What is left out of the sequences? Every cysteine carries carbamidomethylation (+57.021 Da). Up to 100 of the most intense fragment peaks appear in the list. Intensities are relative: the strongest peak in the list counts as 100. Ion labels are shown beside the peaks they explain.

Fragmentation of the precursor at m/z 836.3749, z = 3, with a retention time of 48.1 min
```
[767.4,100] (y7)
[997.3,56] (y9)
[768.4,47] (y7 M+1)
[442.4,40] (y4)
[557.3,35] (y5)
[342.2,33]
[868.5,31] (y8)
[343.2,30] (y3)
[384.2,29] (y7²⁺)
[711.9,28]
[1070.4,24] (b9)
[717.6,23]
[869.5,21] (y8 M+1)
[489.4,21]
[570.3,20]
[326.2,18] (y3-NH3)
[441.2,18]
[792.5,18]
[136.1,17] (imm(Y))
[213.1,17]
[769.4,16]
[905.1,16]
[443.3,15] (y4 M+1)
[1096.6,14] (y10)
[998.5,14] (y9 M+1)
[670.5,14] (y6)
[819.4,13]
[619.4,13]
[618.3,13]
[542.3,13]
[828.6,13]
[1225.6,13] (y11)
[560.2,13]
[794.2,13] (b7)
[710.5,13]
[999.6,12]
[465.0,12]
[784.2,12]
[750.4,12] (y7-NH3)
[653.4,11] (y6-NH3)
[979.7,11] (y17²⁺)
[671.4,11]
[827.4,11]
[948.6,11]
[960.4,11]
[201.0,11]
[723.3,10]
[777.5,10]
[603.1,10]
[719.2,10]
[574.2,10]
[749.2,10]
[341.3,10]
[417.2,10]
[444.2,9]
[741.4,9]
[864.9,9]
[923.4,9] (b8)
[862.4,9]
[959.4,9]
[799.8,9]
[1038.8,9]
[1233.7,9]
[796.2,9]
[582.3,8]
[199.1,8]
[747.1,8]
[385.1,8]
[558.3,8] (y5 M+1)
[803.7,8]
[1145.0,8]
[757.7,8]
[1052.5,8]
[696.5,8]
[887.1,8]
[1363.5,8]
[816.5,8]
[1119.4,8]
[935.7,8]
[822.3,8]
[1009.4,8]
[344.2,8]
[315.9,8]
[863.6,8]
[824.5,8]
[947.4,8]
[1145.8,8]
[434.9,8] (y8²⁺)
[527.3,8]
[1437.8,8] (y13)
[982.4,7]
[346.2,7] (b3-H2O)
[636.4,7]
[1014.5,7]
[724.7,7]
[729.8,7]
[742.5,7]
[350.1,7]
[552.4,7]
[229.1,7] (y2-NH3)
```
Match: EAYADDEEFPDEVETPIDVPAR (prob. 0.99)
Elemental formula: C109H159N25O43 | Theoretical neutral mass: 2506.1024 Da | Precursor error: +0.2 ppm | Explained intensity: 43% | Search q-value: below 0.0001 | Precursor neutral mass: 2506.103 Da | Residues whose order the peaks leave open: E1-D5, D6-E7, P10-D11, P20-R22

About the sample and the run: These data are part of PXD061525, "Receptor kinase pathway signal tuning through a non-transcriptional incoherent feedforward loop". The biological source of the sample is Arabidopsis thaliana. Recorded for this sample: treatment: CLE45 peptide; material: roots; dose: 20 nM; time: 3 h treatment; extract: anti-GFP immunoprecipitate, gel lane 15-250 kDa. The proteins underwent trypsin digestion. Instrument = Orbitrap Fusion. MS2 resolution: low (0.5 m/z tolerance).